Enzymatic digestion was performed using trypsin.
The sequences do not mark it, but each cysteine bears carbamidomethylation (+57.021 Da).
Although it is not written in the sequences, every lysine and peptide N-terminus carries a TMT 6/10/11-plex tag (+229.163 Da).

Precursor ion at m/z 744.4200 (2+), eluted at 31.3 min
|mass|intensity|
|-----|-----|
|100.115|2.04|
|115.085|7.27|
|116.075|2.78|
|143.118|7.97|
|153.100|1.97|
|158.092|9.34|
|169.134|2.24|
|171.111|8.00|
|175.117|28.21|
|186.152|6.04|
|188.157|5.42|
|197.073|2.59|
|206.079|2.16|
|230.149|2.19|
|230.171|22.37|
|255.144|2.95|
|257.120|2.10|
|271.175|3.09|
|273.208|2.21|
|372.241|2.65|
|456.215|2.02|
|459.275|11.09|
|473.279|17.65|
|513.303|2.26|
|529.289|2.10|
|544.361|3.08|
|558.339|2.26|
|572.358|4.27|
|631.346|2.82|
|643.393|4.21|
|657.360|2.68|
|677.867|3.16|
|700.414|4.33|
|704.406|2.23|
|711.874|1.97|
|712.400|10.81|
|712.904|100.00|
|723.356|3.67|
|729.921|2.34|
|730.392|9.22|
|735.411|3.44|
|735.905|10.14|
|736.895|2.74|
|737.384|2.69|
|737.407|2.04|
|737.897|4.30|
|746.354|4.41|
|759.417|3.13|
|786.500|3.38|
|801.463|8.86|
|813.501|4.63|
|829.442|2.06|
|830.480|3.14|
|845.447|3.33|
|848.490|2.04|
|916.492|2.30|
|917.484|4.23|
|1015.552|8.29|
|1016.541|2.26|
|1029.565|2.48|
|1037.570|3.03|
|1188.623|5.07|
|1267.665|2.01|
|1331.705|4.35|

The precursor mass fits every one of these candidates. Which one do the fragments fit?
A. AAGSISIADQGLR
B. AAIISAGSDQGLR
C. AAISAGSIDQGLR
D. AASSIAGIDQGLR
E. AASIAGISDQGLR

Answer: E

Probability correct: 99%
Peak identities:
m/z 175.117: y1
m/z 473.279: y4
m/z 845.447: y8
m/z 916.492: y9
m/z 1029.565: y10
m/z 372.241: b2
m/z 459.275: b3
m/z 572.358: b4
m/z 643.393: b5
m/z 700.414: b6
m/z 813.501: b7
m/z 1015.552: b9
m/z 158.092: y1-NH3
m/z 271.175: y2-NH3
m/z 273.208: a1
m/z 544.361: a4
m/z 735.411: prec-H2O++
m/z 735.905: prec-NH3++